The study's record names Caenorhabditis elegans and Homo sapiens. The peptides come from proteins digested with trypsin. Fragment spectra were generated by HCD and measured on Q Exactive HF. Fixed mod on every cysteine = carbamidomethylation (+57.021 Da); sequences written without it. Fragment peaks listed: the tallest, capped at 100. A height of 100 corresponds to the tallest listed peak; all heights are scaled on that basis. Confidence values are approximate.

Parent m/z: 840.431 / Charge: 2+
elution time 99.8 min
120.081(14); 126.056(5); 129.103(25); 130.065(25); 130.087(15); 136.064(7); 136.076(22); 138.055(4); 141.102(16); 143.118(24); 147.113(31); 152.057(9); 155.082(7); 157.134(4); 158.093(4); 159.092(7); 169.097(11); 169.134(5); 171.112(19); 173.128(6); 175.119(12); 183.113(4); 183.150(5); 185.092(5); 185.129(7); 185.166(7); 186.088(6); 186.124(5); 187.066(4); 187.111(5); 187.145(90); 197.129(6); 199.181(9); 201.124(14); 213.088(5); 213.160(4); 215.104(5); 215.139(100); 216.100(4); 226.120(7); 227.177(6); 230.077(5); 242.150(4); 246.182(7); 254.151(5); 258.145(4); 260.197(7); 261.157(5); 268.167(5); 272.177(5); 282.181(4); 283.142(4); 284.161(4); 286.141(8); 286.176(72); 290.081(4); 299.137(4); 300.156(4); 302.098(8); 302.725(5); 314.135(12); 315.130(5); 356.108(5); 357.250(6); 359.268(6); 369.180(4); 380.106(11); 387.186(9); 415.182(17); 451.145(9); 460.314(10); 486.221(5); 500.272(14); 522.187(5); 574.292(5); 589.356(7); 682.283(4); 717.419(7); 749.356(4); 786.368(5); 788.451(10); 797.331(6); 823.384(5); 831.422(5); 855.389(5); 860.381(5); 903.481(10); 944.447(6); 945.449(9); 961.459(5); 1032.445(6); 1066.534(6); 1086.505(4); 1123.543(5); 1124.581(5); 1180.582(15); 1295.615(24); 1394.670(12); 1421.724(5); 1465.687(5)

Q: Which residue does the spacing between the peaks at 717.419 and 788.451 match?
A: Subtraction gives 71.032, which matches the residue mass of alanine (A) (71.037).

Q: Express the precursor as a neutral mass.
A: The expression (m/z − 1.00728) × 2 evaluates to 1678.847 Da.

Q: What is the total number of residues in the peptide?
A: 16 residues in total.

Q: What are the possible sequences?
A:
* TLAVN(deam)GGYDAQETLVK	secure

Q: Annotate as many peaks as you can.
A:
129.103,y1-H2O
130.087,y1-NH3
136.076,imm(Y)
143.118,internal-AV-CO
147.113,y1
157.134,internal-LA-CO
171.112,internal-AV
185.129,internal-LA
185.166,internal-LV-CO
187.145,a2
197.129,b2-H2O
213.160,internal-LV
215.104,internal-VN(deam)
215.139,b2
230.077,internal-N(deam)GG
246.182,y2
268.167,b3-H2O
286.141,internal-AVN(deam)
286.176,b3
315.130,internal-DAQ
359.268,y3
460.314,y4
500.272,b5
589.356,y5
717.419,y6
788.451,y7
831.422,precursor-H2O++
903.481,y8
1066.534,y9
1180.582,y11
1295.615,y12
1394.670,y13

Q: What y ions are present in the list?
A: y1, y2, y3, y4, y5, y6, y7, y8, y9, y11, y12 and y13.

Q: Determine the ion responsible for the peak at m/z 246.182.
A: It is y2 at m/z 246.182: the last 2 residues (VK), charge 1+.

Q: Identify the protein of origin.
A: T-complex protein 1 subunit zeta (cct-6, P46550, Caenorhabditis elegans), residues 454 to 469.